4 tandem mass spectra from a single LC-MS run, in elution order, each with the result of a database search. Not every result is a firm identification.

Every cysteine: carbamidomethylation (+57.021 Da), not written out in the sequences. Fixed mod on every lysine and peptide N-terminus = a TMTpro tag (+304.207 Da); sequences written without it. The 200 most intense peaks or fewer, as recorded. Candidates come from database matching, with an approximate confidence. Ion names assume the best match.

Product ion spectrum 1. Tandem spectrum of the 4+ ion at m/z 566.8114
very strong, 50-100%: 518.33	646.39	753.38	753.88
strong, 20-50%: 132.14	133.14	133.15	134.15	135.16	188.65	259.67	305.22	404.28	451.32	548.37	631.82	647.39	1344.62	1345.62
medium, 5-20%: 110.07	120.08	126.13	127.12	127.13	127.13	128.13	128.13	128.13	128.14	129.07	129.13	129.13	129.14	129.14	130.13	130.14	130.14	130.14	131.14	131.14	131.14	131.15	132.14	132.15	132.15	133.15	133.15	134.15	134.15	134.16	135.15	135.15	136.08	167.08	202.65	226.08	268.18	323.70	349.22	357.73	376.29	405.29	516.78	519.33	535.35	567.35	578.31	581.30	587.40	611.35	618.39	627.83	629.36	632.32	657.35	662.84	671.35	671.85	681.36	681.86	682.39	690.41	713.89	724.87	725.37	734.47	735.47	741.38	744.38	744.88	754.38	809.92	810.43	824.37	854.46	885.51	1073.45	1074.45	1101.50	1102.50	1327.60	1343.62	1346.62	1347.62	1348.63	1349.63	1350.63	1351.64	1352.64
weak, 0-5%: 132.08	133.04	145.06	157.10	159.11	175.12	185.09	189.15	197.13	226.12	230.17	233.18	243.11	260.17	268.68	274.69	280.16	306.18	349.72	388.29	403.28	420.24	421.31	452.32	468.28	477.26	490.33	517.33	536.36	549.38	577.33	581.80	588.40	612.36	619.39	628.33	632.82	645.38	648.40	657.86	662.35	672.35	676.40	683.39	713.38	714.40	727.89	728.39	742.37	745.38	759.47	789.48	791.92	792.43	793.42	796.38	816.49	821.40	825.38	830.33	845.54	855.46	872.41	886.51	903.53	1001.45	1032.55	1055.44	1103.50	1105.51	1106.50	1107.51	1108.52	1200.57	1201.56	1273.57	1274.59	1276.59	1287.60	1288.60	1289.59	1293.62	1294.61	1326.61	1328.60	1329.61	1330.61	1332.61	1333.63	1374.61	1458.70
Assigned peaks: no assignments
Proposed sequence: none found

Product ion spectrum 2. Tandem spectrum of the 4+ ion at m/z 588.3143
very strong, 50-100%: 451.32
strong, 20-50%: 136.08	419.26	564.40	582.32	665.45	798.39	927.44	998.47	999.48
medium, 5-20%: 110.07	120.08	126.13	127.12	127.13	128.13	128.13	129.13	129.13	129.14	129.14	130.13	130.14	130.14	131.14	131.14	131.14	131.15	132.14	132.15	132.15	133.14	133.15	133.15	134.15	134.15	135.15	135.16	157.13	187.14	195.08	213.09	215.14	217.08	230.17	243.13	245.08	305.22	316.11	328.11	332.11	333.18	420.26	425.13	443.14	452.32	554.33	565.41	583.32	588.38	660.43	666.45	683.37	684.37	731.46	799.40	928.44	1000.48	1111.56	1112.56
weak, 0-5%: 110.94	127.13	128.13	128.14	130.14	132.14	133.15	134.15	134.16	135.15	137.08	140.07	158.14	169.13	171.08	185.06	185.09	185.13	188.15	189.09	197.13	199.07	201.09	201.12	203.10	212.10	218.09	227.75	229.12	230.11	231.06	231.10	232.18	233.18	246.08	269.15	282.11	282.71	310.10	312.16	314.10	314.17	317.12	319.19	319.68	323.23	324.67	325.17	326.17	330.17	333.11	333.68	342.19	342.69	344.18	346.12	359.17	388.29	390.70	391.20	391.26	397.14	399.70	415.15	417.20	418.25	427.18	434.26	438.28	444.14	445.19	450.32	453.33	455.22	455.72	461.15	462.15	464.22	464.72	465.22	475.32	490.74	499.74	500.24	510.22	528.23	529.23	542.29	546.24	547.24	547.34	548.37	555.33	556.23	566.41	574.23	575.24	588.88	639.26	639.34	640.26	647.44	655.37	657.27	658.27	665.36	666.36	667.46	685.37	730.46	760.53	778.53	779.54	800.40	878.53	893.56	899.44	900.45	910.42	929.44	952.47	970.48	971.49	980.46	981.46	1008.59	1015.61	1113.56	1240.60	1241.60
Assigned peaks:
y1 +K 451.32
y2 +I 564.40
y2++ 282.71
y3 +T 665.45
y4 +L 778.53
y5 +D 893.56
y6 +D 1008.59
b1 +N 419.26
b2 +Y 582.32
b3 +T 683.37
b4 +D 798.39
b5 +E 927.44
b6 +A 998.47
b7 +I 1111.56
b8 +E 1240.60
y3-H2O 647.44
y4-H2O 760.53
y5-H2O++ 438.28
b3-H2O 665.36
b6-H2O 980.46
a1 391.26
a2 554.33
a3 655.37
a5 899.44
a6 970.48
int. AI-CO 157.13
int. AI 185.13
int. LT-CO 187.14
int. TD-CO 189.09
int. LT-H2O 197.13
int. TD-H2O 199.07
int. EA 201.09
int. DL-CO 201.12
int. ET-CO 203.10
int. ET-H2O 213.09
int. LT 215.14
int. TD 217.08
int. DL 229.12
int. DD 231.06
int. ET 231.10
int. IE 243.13
int. DE 245.08
int. DLT-H2O 312.16
int. TDD-H2O 314.10
int. EAI 314.17
int. DEA 316.11
int. IET-H2O 326.17
int. TDE-H2O 328.11
int. DLT 330.17
int. TDD 332.11
int. IET 344.18
int. TDE 346.12
int. TDDL 445.19
int. ETDD 461.15
immonium Y 136.08
cleaved tag 305.22
reporter ion 126.13
reporter ion 127.12
reporter ion 127.13
reporter ion 127.13
reporter ion 128.13
reporter ion 128.13
reporter ion 128.13
reporter ion 128.14
reporter ion 129.13
reporter ion 129.13
reporter ion 129.14
reporter ion 129.14
reporter ion 130.13
reporter ion 130.14
reporter ion 130.14
reporter ion 130.14
reporter ion 131.14
reporter ion 131.14
reporter ion 131.14
reporter ion 131.15
reporter ion 132.14
reporter ion 132.14
reporter ion 132.15
reporter ion 132.15
reporter ion 133.14
reporter ion 133.15
reporter ion 133.15
reporter ion 133.15
reporter ion 134.15
reporter ion 134.15
reporter ion 134.15
reporter ion 134.16
reporter ion 135.15
reporter ion 135.15
reporter ion 135.16
immonium Y M+1 137.08
int. AI-CO M+1 158.14
int. LT-CO M+1 188.15
int. TD M+1 218.09
int. DE M+1 246.08
int. DEA M+1 317.12
int. TDD M+1 333.11
b1 M+1 420.26
y1 M+1 452.32
y1 M+2 453.33
int. ETDD M+1 462.15
a2 M+1 555.33
y2 M+1 565.41
y2 M+2 566.41
b2 M+1 583.32
b3-H2O M+1 666.36
y3 M+1 666.45
y3 M+2 667.46
b3 M+1 684.37
b3 M+2 685.37
y4 M+1 779.54
b4 M+1 799.40
b4 M+2 800.40
a5 M+1 900.45
b5 M+1 928.44
b5 M+2 929.44
a6 M+1 971.49
b6-H2O M+1 981.46
b6 M+1 999.48
b6 M+2 1000.48
b7 M+1 1112.56
b7 M+2 1113.56
b8 M+1 1241.60
Proposed sequence: NYTDEAIETDDLTIK at M+1 (confidence 99%)
Order not shown by the fragments: none

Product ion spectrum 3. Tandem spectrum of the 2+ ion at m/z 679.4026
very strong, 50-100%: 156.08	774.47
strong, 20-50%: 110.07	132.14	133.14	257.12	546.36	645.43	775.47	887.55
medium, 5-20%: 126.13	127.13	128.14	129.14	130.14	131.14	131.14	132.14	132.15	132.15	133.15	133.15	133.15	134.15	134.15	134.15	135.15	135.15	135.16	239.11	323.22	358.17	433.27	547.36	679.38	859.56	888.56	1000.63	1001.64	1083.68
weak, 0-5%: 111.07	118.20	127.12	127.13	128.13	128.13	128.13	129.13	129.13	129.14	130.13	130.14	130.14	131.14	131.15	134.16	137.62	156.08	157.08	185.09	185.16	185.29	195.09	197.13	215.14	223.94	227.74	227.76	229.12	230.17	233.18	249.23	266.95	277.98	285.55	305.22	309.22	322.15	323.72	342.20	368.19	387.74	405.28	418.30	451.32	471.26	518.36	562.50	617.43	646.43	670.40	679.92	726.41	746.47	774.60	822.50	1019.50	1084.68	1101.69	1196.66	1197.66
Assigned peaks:
y1 +H 156.08
y2 +T 257.12
y3 +T 358.17
y4 +L 471.26
b1 +Q 433.27
b2 +L 546.36
b3 +V 645.43
b4 +E 774.47
b5 +I 887.55
b6 +L 1000.63
b7 +T 1101.69
y2-H2O 239.11
b7-H2O 1083.68
a1 405.28
a2 518.36
a3 617.43
a4 746.47
a5 859.56
prec-H2O++ 670.40
int. LT-H2O 197.13
int. LT 215.14
int. VE 229.12
int. LVE 342.20
immonium H 110.07
cleaved tag 305.22
reporter ion 126.13
reporter ion 127.12
reporter ion 127.13
reporter ion 127.13
reporter ion 128.13
reporter ion 128.13
reporter ion 128.13
reporter ion 128.14
reporter ion 129.13
reporter ion 129.13
reporter ion 129.14
reporter ion 129.14
reporter ion 130.13
reporter ion 130.14
reporter ion 130.14
reporter ion 130.14
reporter ion 131.14
reporter ion 131.14
reporter ion 131.14
reporter ion 131.15
reporter ion 132.14
reporter ion 132.14
reporter ion 132.15
reporter ion 132.15
reporter ion 133.14
reporter ion 133.15
reporter ion 133.15
reporter ion 133.15
reporter ion 134.15
reporter ion 134.15
reporter ion 134.15
reporter ion 134.16
reporter ion 135.15
reporter ion 135.15
reporter ion 135.16
immonium H M+1 111.07
y1 M+1 157.08
b2 M+1 547.36
b3 M+1 646.43
b4 M+1 775.47
b5 M+1 888.56
b6 M+1 1001.64
b7-H2O M+1 1084.68
Proposed sequence: QLVEILTTH (confidence 99%)
Mass error: -2.3 ppm
Termini: one end was not made by the enzyme
Order not shown by the fragments: none

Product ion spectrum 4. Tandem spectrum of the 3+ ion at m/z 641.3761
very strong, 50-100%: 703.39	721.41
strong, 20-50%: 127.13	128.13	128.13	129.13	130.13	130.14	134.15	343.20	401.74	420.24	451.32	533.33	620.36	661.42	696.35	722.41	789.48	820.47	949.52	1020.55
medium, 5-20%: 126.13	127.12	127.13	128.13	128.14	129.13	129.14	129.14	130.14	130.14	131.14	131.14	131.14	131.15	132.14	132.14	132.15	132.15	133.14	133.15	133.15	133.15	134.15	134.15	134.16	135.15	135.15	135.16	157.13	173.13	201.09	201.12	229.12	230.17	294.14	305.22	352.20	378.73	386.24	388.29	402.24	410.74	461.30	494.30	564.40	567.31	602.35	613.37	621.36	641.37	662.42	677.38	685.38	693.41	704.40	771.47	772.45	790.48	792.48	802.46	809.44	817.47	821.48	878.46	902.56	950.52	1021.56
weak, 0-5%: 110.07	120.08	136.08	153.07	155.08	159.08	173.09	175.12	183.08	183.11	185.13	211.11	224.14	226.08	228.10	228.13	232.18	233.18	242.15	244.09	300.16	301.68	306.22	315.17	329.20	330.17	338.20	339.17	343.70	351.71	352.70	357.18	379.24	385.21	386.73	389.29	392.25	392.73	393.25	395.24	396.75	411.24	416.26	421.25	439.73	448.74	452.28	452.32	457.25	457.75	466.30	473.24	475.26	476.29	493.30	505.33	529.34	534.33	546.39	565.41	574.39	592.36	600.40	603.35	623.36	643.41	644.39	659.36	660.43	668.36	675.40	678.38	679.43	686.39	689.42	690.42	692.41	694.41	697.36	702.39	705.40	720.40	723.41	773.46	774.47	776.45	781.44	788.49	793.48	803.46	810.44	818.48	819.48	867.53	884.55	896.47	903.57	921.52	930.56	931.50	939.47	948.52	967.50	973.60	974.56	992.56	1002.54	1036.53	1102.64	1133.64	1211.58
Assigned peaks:
y1 +K 451.32
y2 +L 564.40
y3 +N(-nh3) 661.42
y4 +Q 789.48
y4++ 395.24
y5 +L 902.56
y6 +A 973.60
y7 +E 1102.64
b1 +D 420.24
b2 +L 533.33
b3 +S 620.36
b4 +T 721.41
b5 +V 820.47
b6 +E 949.52
b7 +A 1020.55
b8 +L 1133.64
y2-H2O 546.39
y3-H2O 643.41
y3-NH3 644.39
y4-H2O 771.47
y4-NH3 772.45
y4-NH3++ 386.73
b3-H2O 602.35
b4-H2O 703.39
b5-H2O 802.46
b6-H2O 931.50
b7-H2O 1002.54
a1 392.25
a2 505.33
a3 592.36
a4 693.41
a5 792.48
a6 921.52
a7 992.56
int. AL-CO 157.13
int. EA-CO 173.09
int. LS-CO 173.13
int. EA-H2O 183.08
int. N(-nh3)L-CO 183.11
int. AL 185.13
int. EA 201.09
int. LS 201.12
int. N(-nh3)L 211.11
int. QN(-nh3) 226.08
int. VE 229.12
int. LQ 242.15
int. VEA 300.16
int. TVE 330.17
int. LQN(-nh3) 339.17
cleaved tag 305.22
reporter ion 126.13
reporter ion 127.12
reporter ion 127.13
reporter ion 127.13
reporter ion 128.13
reporter ion 128.13
reporter ion 128.13
reporter ion 128.14
reporter ion 129.13
reporter ion 129.13
reporter ion 129.14
reporter ion 129.14
reporter ion 130.13
reporter ion 130.14
reporter ion 130.14
reporter ion 130.14
reporter ion 131.14
reporter ion 131.14
reporter ion 131.14
reporter ion 131.15
reporter ion 132.14
reporter ion 132.14
reporter ion 132.15
reporter ion 132.15
reporter ion 133.14
reporter ion 133.15
reporter ion 133.15
reporter ion 133.15
reporter ion 134.15
reporter ion 134.15
reporter ion 134.15
reporter ion 134.16
reporter ion 135.15
reporter ion 135.15
reporter ion 135.16
cleaved tag M+1 306.22
b1 M+1 421.25
y1 M+1 452.32
b2 M+1 534.33
y2 M+1 565.41
b3-H2O M+1 603.35
b3 M+1 621.36
y3 M+1 662.42
a4 M+1 694.41
b4-H2O M+1 704.40
b4-H2O M+2 705.40
b4 M+1 722.41
b4 M+2 723.41
y4-NH3 M+1 773.46
y4 M+1 790.48
a5 M+1 793.48
b5-H2O M+1 803.46
b5 M+1 821.48
y5 M+1 903.57
b6 M+1 950.52
b7 M+1 1021.56
Proposed sequence: DLSTVEALQN(-nh3)LK (confidence 75%)

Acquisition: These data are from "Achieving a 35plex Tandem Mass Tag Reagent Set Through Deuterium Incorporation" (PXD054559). The sample analysed here came from Homo sapiens. Proteins were digested with trypsin. Which fragmentation method? HCD.